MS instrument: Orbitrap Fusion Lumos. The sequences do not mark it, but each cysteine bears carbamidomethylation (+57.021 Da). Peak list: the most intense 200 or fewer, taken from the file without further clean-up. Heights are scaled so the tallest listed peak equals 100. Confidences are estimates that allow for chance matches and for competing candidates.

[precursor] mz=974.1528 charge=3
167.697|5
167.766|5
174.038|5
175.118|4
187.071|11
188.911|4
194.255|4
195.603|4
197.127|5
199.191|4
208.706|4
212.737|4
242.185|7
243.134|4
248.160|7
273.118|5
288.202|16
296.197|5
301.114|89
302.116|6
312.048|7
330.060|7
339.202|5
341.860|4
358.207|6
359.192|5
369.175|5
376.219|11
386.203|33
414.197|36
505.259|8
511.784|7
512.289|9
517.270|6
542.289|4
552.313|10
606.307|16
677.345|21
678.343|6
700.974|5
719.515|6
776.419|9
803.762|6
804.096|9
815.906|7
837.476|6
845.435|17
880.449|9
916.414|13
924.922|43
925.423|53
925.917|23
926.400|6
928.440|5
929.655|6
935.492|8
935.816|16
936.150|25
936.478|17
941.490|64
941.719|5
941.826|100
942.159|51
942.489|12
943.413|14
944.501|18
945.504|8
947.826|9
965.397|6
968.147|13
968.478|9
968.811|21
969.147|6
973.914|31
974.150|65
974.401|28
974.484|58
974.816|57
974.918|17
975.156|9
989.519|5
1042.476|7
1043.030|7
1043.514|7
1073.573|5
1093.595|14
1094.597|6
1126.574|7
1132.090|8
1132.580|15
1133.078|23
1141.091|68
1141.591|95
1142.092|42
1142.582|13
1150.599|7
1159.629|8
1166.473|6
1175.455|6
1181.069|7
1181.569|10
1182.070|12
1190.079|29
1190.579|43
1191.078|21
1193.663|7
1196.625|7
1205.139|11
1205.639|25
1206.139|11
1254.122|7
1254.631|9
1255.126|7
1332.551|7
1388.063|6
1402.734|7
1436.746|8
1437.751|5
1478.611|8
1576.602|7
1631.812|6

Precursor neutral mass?
2919.437 Da, from (m/z − 1.00728) × 3.

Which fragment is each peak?
248.160 y2 +TK
376.219 y3 +Q
505.259 y4 +E
606.307 y5 +T
677.345 y6 +A
776.419 y7 +V
943.413 y8 +S[Phospho]
1042.476 y9 +V
1190.079 y22^2
1254.122 y23^2 +K
935.816 y26^3 +ANI
187.071 b2 +DA
301.114 b3 +N
414.197 b4 +I
542.289 b5 +K
837.476 b8 +PVV
511.784 b10^2 +NA
1093.595 b11 +A
989.519 b19^2
358.207 y3-H2O
359.192 y3-NH3
845.435 y8-H3PO4
944.501 y9-H3PO4
1159.629 y11-H3PO4
815.906 y15-H3PO4^2
1043.030 y20-H3PO4^2
1141.091 y22-H3PO4^2
1181.069 y22-H2O^2
1205.139 y23-H3PO4^2
1073.573 b21-H3PO4^2
273.118 a3
386.203 a4
941.490 p-H3PO4^3
968.147 p-H2O^3
974.150 p^3
197.127 int(PV)
242.185 int(IK)
296.197 int(PVV)
552.313 int(PVVNAA)
302.116 b3 M+1
678.343 y6 M+1
936.150 y26^3 M+1
936.478 y26^3 M+2
941.826 p-H3PO4^3 M+1
942.159 p-H3PO4^3 M+2
942.489 p-H3PO4^3 M+3
945.504 y9-H3PO4 M+1
968.478 p-H2O^3 M+1
968.811 p-H2O^3 M+2
969.147 p-H2O^3 M+3
974.484 p^3 M+1
974.816 p^3 M+2
975.156 p^3 M+3
1094.597 b11 M+1
1141.591 y22-H3PO4^2 M+1
1142.092 y22-H3PO4^2 M+2
1142.582 y22-H3PO4^2 M+3
1181.569 y22-H2O^2 M+1
1182.070 y22-H2O^2 M+2
1190.579 y22^2 M+1
1191.078 y22^2 M+2
1205.639 y23-H3PO4^2 M+1
1206.139 y23-H3PO4^2 M+2
1254.631 y23^2 M+1
1255.126 y23^2 M+2

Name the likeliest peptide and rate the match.
DANIKPVVNAAVNDNQSKVS[Phospho]VATEQTK, confident